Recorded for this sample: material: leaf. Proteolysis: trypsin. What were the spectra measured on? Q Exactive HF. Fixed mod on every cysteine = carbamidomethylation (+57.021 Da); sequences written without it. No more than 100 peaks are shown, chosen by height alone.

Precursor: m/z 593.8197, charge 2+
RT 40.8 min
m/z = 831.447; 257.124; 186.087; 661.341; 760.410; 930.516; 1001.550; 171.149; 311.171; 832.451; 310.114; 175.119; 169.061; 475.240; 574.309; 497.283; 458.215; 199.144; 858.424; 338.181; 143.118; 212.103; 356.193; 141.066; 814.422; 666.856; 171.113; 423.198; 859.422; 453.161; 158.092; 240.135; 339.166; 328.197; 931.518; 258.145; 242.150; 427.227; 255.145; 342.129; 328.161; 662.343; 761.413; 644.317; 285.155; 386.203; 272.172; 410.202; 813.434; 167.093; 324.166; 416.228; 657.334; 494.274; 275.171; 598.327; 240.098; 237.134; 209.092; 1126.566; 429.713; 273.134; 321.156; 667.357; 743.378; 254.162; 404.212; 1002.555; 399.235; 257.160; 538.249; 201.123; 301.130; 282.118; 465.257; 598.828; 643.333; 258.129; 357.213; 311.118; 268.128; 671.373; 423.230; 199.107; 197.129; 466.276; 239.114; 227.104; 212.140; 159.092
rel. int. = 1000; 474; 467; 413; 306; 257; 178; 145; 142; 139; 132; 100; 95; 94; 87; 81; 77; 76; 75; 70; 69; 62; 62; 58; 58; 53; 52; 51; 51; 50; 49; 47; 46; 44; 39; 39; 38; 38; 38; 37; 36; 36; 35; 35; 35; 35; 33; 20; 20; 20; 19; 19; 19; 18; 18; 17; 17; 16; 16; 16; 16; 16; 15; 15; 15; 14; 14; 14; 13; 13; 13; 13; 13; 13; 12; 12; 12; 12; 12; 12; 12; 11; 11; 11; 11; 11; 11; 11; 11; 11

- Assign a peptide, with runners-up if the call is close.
  ANAVAVSVHYR - 99%

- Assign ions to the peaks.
    143.118 AV-CO internal
  158.092 a2
  169.061 b2-NH3
  171.113 AV internal
  175.119 y1
  186.087 b2
  237.134 VH internal
  239.114 b3-H2O
  240.098 b3-NH3
  240.135 AVS-H2O internal
  242.150 AVA internal
  257.124 b3
  258.129 b3 13C
  258.145 AVS internal
  273.134 HY-CO internal
  285.155 NAV internal
  301.130 HY internal
  321.156 y2-NH3
  324.166 SVH internal
  328.197 a4
  338.181 y2
  339.166 b4-NH3
  356.193 b4
  357.213 VAVS internal
  399.235 a5
  410.202 b5-NH3
  416.228 y7++
  427.227 b5
  458.215 y3-NH3
  475.240 y3
  574.309 y4
  643.333 y5-H2O
  644.317 y5-NH3
  661.341 y5
  662.343 y5 13C
  743.378 y6-NH3
  760.410 y6
  761.413 y6 13C
  813.434 y7-H2O
  814.422 y7-NH3
  831.447 y7
  832.451 y7 13C
  930.516 y8
  931.518 y8 13C
  1001.550 y9
  1002.555 y9 13C

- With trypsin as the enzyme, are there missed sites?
  No missed sites.

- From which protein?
  Gibberellin receptor GID1L2 (KK1_020579, A0A151UAN3), residues 165 to 175.

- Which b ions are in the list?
  b2, b3, b4 and b5.

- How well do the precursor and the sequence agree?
  Error in ppm: -0.5 (calculated m/z 593.8200).